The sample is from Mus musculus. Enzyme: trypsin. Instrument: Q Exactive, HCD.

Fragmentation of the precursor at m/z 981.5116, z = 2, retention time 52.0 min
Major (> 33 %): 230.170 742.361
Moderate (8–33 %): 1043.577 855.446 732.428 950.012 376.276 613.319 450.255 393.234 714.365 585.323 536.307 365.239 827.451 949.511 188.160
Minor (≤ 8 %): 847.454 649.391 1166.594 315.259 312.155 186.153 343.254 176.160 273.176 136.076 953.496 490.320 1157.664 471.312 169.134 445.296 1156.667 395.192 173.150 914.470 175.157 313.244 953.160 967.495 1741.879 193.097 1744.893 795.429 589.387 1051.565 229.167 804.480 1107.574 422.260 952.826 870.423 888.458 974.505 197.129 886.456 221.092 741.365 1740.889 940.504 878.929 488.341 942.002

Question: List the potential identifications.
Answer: [+229.1629]-YGYEIPVDM[+15.9949]LC[+57.0215]K[+229.1629] (prob. 0.99)

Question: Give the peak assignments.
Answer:
imm Y	136.076
int. PV-CO	169.134
int. GY-CO	193.097
int. PV	197.129
int. GY	221.092
intact tag	230.170
int. PVD	312.155
a1	365.239
y1	376.276
b1	393.234
a2	422.260
b2	450.255
y2	536.307
a3	585.323
b3	613.319
y3	649.391
a4	714.365
y4-CH4SO	732.428
b4	742.361
a5	827.451
y5-CH4SO	847.454
b5	855.446
parent-CH4SO++	949.511
y7-CH4SO	1043.577
b7	1051.565
y7	1107.574
y8-CH4SO	1156.667
y8-CH4SO 13C	1157.664
b8	1166.594